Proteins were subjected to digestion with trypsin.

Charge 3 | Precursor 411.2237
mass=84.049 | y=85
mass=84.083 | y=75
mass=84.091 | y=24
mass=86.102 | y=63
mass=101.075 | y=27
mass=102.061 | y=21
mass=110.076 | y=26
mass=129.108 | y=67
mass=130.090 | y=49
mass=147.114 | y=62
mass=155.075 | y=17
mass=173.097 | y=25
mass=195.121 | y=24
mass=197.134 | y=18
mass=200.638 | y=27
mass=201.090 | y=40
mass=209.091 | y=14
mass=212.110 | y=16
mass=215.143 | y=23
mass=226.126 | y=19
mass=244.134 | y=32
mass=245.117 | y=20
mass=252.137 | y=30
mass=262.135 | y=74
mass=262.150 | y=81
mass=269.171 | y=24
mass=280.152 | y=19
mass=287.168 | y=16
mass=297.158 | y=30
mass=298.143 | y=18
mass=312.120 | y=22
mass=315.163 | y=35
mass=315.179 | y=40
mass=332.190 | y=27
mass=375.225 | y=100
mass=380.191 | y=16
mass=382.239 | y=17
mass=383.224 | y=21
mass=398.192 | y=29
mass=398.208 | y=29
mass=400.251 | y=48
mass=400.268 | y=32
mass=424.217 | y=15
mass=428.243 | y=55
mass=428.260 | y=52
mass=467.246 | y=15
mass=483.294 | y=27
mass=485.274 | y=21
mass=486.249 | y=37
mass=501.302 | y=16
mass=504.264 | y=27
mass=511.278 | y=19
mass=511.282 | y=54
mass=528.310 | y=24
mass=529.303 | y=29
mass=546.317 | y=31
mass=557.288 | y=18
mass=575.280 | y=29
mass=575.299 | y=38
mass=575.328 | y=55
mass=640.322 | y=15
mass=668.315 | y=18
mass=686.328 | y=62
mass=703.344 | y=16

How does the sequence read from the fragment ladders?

In neutral form, the 3+ precursor at m/z 411.2237 has a mass of 1230.649 Da.

Start at 19.018 (water plus a proton) and follow the y series from the C-terminus:
y1 147.114: +128.096 = K
y2 262.135: +115.021 = D
y3 375.225: +113.090 = L/I
y4 504.264: +129.039 = E
y5 575.299: +71.035 = A
y6 703.344: +128.045 = Q
The whole peptide (MH+) lies 528.31 above the last y ion, matching a gap of unknown composition

From a start of one proton (1.007), the b ions read from the N-terminal end:
b? 315.163: +314.156 = possibly K + W, or Q + W
b? 428.243: +113.080 = L/I
b? 529.303: +101.060 = T

Result: [314.156 Da]LTQAELDK, incomplete where a mass is shown. L is written for L/I.

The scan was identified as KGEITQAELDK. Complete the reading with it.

314.156: KGE, 314.159 by calculation
Whole peptide: calculated 1230.646 Da, measured 1230.649.

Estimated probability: 99%
Identified fragments: y1 +K 147.114; y2 +D 262.135; y3 +L 375.225; y4 +E 504.264; y5 +A 575.299; y6 +Q 703.344; b3 +KGE 315.163; b4 +I 428.243; b5 +T 529.303; y2-H2O 244.134; y2-NH3 245.117; y4-H2O 486.249; y5-H2O 557.288; y6-NH3 686.328; b3-H2O 297.158; b3-NH3 298.143; b5-H2O 511.282; b6-NH3 640.322; a3 287.168; a4 400.251; a5 501.302